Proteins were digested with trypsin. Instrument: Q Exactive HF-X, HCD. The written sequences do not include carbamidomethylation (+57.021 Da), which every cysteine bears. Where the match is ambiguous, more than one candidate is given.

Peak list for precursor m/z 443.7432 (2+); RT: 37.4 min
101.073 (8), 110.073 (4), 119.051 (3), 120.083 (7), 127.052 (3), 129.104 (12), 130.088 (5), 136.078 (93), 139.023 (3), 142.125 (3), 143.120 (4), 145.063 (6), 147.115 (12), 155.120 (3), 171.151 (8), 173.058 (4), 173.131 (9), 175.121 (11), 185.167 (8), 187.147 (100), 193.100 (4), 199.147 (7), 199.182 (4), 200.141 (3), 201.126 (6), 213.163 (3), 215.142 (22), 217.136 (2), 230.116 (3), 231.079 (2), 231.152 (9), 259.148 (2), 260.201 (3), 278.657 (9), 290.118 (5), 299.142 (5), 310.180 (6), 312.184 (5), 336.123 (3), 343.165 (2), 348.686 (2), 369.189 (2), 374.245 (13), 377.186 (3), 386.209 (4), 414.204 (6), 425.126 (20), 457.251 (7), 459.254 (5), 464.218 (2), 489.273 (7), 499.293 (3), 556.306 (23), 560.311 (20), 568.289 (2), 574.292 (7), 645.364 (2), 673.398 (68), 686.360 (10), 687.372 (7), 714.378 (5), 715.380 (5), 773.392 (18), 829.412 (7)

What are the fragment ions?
{"101.073": "immonium Q", "120.083": "immonium F", "129.104": "y1-18", "130.088": "y1-17", "136.078": "immonium Y", "147.115": "y1", "173.131": "a2", "201.126": "b2", "310.180": "y2", "377.186": "internal TQF", "457.251": "y3", "464.218": "internal STQF", "568.289": "y4-17", "686.360": "y5", "773.392": "y6"}

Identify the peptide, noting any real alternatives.
LSTQFYK - 0.98
Probable co-eluting peptide: DGYYNGTPFHR (3+), giving b2 173.058, y1 175.121, y2 312.184, b3 336.123, y3 459.254, y4 556.306, y6 714.378